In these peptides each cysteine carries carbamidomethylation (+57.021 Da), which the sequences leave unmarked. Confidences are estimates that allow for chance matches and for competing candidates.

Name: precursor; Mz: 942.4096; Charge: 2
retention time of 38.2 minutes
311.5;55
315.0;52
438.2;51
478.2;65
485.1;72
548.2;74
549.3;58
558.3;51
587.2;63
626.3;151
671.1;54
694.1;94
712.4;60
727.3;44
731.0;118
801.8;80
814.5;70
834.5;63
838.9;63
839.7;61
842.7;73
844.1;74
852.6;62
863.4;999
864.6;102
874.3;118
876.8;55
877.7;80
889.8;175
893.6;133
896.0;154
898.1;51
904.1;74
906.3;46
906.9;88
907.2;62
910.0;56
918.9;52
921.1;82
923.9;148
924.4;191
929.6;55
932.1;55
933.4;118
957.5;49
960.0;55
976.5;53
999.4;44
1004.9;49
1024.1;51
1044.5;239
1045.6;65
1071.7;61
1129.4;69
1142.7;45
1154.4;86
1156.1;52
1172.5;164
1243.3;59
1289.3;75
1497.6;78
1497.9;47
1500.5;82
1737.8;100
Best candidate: SAPQEQAQDDSTSSTGFK
Certainty: 0.99
Molecular formula: C76H118N22O34; Intensity explained: 36%; Protein match: Uncharacterized protein (AB1Y20_016518, A0AB34IAV8); Protein positions: 827-844; Protein's organism: Prymnesium parvum; Precursor neutral mass: 1882.805 Da
Peak identities:
626.3 y6
712.4 b7
727.3 y7
814.5 y8
863.4 y16++
929.6 y9
933.4 parent-H2O++
1044.5 y10
1045.6 y10 iso1
1172.5 y11
1500.5 y14
1737.8 b17

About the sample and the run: Biological source: Prymnesium parvum. Experimental condition: strain: 12B1; material: lyophilized cell pellet; extract: tryptic peptides (urea/SDS lysate). The sample was digested using trypsin. The instrument in this experiment was Orbitrap Fusion; ions were fragmented by CID. Fragment masses are of low resolution, good to about 0.5 m/z.